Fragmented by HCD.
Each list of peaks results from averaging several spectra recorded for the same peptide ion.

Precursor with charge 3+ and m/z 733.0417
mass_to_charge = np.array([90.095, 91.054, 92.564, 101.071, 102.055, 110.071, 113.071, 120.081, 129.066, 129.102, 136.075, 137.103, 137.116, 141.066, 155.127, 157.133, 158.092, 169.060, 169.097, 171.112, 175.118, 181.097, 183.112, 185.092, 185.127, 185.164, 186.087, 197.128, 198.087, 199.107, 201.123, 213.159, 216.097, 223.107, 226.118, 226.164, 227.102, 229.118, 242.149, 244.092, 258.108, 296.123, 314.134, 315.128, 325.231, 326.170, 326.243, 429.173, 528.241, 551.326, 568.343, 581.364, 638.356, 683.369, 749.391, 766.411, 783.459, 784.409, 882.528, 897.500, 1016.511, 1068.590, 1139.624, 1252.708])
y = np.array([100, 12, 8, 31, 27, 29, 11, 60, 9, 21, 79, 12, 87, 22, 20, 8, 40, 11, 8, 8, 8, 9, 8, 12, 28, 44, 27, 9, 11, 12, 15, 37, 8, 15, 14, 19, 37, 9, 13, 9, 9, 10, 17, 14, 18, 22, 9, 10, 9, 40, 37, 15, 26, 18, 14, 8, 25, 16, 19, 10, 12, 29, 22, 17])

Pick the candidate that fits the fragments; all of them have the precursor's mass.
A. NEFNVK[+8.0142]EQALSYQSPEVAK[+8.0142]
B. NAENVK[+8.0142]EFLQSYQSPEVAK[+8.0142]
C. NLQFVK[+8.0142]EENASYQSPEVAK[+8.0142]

Chosen: B (NAENVK[+8.0142]EFLQSYQSPEVAK[+8.0142]).

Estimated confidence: 99%
Fragment assignments: 155.13 -> y1, 226.16 -> y2, 325.23 -> y3, 551.33 -> y5, 638.36 -> y6, 766.41 -> y7, 1016.51 -> y9, 186.09 -> b2, 315.13 -> b3, 429.17 -> b4, 528.24 -> b5, 137.12 -> y1-H2O, 749.39 -> y7-NH3, 169.06 -> b2-NH3, 158.09 -> a2, 296.12 -> SPE-H2O internal, 314.13 -> SPE internal, 326.17 -> PEV internal, 101.07 -> immonium Q, 102.06 -> immonium E, 120.08 -> immonium F, 136.08 -> immonium Y